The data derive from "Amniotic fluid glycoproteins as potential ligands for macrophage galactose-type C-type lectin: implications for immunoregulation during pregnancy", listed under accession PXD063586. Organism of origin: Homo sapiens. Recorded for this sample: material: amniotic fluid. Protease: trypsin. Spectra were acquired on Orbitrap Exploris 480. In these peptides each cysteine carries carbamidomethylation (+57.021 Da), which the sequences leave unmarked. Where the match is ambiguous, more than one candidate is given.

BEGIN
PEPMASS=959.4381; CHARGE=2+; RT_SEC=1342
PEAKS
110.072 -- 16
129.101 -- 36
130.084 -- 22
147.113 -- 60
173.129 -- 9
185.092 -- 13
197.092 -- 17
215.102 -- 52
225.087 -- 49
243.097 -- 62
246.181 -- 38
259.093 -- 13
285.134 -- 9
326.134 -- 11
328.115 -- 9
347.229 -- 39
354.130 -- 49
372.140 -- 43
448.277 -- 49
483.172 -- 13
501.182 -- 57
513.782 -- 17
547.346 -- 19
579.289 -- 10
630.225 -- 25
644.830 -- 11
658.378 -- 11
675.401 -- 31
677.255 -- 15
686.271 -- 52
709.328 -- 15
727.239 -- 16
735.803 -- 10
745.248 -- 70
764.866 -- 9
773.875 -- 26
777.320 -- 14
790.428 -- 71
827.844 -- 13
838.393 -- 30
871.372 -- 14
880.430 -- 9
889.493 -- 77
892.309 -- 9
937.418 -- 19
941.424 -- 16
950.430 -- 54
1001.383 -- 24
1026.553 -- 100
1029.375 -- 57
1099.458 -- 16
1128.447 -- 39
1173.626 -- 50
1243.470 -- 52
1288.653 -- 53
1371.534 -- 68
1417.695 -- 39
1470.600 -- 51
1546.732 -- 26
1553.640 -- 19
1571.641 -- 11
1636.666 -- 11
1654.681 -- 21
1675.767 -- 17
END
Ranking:
* (+26.02)-DTEEEDFHVDQVTTVK	80%
Measured neutral mass: 1916.862 Da
Ion assignments:
- immonium H, 110.072
- y1-H2O, 129.101
- y1-NH3, 130.084
- y1, 147.113
- a2, 215.102
- b2-H2O, 225.087
- b2, 243.097
- y2, 246.181
- internal-EE, 259.093
- internal-FH, 285.134
- y3, 347.229
- b3-H2O, 354.130
- b3, 372.140
- y4, 448.277
- b4-H2O, 483.172
- b4, 501.182
- y9++, 513.782
- y5, 547.346
- b5, 630.225
- y11++, 644.830
- y6-NH3, 658.378
- y6, 675.401
- b11++, 686.271
- b6-H2O, 727.239
- b12++, 735.803
- b6, 745.248
- y13-H2O++, 764.866
- y13++, 773.875
- b13-H2O++, 777.320
- y7, 790.428
- b14-H2O++, 827.844
- y14++, 838.393
- y8, 889.493
- p-H2O++, 950.430
- a8, 1001.383
- y9, 1026.553
- b8, 1029.375
- b9, 1128.447
- y10, 1173.626
- b10, 1243.470
- y11, 1288.653
- b11, 1371.534
- y12, 1417.695
- b12, 1470.600
- y13, 1546.732
- b13-H2O, 1553.640
- b13, 1571.641
- b14-H2O, 1654.681
- y14, 1675.767